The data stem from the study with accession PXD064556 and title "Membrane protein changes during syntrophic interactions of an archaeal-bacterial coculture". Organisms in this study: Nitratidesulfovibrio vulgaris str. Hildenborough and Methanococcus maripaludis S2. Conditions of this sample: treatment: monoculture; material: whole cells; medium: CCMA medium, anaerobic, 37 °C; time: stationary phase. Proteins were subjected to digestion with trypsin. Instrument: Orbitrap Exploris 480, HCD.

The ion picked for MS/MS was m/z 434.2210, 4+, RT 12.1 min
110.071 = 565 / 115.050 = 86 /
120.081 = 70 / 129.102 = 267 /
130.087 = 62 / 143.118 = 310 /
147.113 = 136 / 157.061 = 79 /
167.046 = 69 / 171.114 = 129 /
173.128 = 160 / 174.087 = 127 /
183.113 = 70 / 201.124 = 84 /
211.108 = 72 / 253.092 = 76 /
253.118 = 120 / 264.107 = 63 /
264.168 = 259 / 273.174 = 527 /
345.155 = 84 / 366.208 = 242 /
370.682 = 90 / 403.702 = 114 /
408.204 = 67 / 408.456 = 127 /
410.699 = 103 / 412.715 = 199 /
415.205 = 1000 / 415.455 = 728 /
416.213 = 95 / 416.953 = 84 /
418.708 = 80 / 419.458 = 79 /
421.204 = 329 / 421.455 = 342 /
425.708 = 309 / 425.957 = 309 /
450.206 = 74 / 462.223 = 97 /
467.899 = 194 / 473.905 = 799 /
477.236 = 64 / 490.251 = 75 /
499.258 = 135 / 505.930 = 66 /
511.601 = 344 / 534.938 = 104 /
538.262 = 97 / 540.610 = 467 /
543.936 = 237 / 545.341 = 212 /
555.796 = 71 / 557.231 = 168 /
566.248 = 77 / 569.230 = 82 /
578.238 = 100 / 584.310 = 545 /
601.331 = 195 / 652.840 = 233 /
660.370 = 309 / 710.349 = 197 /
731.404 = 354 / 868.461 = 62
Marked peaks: 147.11 is y1 +K; 545.34 is y4 +ERI; 273.17 is y4^2+; 660.37 is y5 +D; 731.40 is y6 +A; 366.21 is y6^2+; 868.46 is y7 +H; 499.26 is y8^2+ +E; 555.80 is y9^2+ +I; 584.31 is y10^2+ +G; 652.84 is y11^2+ +H; 710.35 is y12^2+ +D; 473.91 is y12^3+; 511.60 is y13^3+ +L; 540.61 is y14^3+ +S; 129.10 is y1-H2O; 130.09 is y1-NH3; 264.17 is y4-H2O^2+; 490.25 is y8-H2O^2+; 174.09 is a2; 143.12 is int(GI-CO); 171.11 is int(GI); 173.13 is int(SL-CO); 183.11 is int(SL-H2O); 201.12 is int(SL); 253.09 is int(DH); 110.07 is imm H
Possible sequences:
- NSLDHGIEHADERIK (confidence 0.99)
Chemical formula: C72H116N24O26
Error: +3.2 ppm
Bonds covered: 12 of 14
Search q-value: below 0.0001
Protein's organism: Methanococcus maripaludis
Observed mass: 1732.855 Da